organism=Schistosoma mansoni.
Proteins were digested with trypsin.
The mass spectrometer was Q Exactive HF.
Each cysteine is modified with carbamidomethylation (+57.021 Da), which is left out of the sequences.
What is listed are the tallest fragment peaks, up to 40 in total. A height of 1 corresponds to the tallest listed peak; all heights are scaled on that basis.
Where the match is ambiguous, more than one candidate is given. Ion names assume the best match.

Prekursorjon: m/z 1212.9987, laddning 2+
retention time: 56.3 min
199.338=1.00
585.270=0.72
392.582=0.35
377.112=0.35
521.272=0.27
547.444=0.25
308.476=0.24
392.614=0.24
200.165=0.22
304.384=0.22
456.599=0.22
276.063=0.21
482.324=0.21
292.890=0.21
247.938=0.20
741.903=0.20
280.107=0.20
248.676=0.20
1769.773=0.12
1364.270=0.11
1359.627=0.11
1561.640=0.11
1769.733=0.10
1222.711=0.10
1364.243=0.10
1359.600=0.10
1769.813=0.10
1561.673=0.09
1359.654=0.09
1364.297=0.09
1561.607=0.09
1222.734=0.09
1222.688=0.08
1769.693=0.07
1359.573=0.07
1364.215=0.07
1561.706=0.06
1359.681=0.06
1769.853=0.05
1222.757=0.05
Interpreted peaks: 585.270 = y5, 1359.600 = y13, 276.063 = b2 +CD, 377.112 = b3 +T, 521.272 = y5-64
Top hit: CDTNTSWNSSSTDGDLVGSFM[Oxidation]K
Confidence in the match: about even, 60%
Observed mass: 2423.983 Da